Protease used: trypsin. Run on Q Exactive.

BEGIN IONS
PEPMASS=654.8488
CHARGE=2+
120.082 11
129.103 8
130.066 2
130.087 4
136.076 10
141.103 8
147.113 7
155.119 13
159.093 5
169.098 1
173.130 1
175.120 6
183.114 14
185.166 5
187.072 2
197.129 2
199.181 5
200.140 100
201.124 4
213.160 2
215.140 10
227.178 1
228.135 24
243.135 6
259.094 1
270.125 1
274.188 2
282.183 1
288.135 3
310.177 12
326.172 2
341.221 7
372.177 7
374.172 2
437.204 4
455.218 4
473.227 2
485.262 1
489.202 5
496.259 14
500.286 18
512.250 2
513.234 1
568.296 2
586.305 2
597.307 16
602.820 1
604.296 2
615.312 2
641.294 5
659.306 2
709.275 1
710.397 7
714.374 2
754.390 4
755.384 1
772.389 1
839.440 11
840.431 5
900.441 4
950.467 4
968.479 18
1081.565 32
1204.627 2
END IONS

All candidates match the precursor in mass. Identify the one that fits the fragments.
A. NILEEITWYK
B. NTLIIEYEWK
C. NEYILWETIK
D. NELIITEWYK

Answer: A

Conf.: very high, 99%
Assignments: 129.103 y1-18, 130.087 y1-17, 136.076 Imm-Y, 147.113 y1, 159.093 Imm-W, 197.129 int. IT-18, 199.181 int. IL-28, 200.140 a2, 215.140 int. IT, 227.178 int. IL, 228.135 b2, 243.135 int. LE, 259.094 int. EE, 270.125 int. TW-18, 288.135 int. TW, 310.177 y2, 341.221 b3, 372.177 int. LEE, 473.227 int. EEIT, 485.262 int. ILEE, 496.259 y3, 597.307 y4, 710.397 y5, 839.440 y6, 950.467 y7-18, 968.479 y7, 1081.565 y8